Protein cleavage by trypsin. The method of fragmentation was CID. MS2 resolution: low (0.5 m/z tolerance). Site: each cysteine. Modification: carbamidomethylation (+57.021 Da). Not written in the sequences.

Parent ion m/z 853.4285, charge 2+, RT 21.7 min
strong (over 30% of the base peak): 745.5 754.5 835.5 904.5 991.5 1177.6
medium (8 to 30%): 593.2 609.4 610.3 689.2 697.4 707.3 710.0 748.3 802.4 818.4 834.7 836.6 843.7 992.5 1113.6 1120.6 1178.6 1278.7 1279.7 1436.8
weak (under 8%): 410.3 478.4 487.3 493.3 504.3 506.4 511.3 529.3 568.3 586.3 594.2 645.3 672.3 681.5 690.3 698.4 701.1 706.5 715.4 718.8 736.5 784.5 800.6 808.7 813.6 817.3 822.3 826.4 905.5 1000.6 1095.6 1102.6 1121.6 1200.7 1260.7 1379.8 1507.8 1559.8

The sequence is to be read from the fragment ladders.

The 2+ precursor at m/z 853.4285 corresponds to a neutral mass of 1704.842 Da.

y series | from C-terminus | start H2O + H+ (19.018):
y ion 506.4: +487.4 = a gap (residues unknown)
y ion 593.2: +86.8 = S
y ion 706.5: +113.3 = L/I
y ion 904.5: +198.0 = maybe P + T, or V + V; order not shown
y ion 991.5: +87.0 = S
y ion 1120.6: +129.1 = E
y ion 1177.6: +57.0 = G
y ion 1278.7: +101.1 = T
y ion 1379.8: +101.1 = T
y ion 1436.8: +57.0 = G
y ion 1507.8: +71.0 = A
Subtract the last y ion from the whole peptide (MH+): 198.0 = maybe P + T, or V + V; order not shown

The b ladder begins at 1.007 (a proton) and is read from the N-terminus:
b ion 529.3: +528.3 = a gap (residues unknown)
b ion 586.3: +57.0 = G
b ion 715.4: +129.1 = E
b ion 802.4: +87.0 = S
b ion 1000.6: +198.2 = maybe P + T, or V + V; order not shown
b ion 1113.6: +113.0 = L/I
b ion 1200.7: +87.1 = S
b ion 1559.8: +359.1 = a gap (residues unknown)
What is left from the last b ion to MH+ less water: 128.0 = K/Q

The steps fix (198.0 Da)AGTTGES(198.2 Da)LS(359.1 Da)(K/Q), where a mass stands for residues that they leave open. L stands for leucine or isoleucine, which have the same mass.

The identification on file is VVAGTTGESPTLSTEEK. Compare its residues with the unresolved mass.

- VV: calculated 198.137, observed 198.0
- PT: calculated 198.100, observed 198.2
- TEE: calculated 359.133, observed 359.1
The whole peptide comes to 1704.842 Da, against 1704.842 measured.

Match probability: 99%
Annotated peaks: 506.4 is y4 | 593.2 is y5 +S | 706.5 is y6 +L | 904.5 is y8 +PT | 991.5 is y9 +S | 1120.6 is y10 +E | 1177.6 is y11 +G | 1278.7 is y12 +T | 1379.8 is y13 +T | 1436.8 is y14 +G | 718.8 is y14++ | 1507.8 is y15 +A | 754.5 is y15++ | 529.3 is b6 | 586.3 is b7 +G | 715.4 is b8 +E | 802.4 is b9 +S | 1000.6 is b11 +PT | 1113.6 is b12 +L | 1200.7 is b13 +S | 1559.8 is b16 +TEE | 1102.6 is y10-H2O | 1260.7 is y12-H2O | 710.0 is y14-H2O++ | 745.5 is y15-H2O++ | 410.3 is b5-H2O | 511.3 is b6-H2O | 568.3 is b7-H2O | 697.4 is b8-H2O | 784.5 is b9-H2O | 1095.6 is b12-H2O | 594.2 is y5 M+1 | 905.5 is y8 M+1 | 992.5 is y9 M+1 | 1121.6 is y10 M+1 | 1178.6 is y11 M+1 | 1279.7 is y12 M+1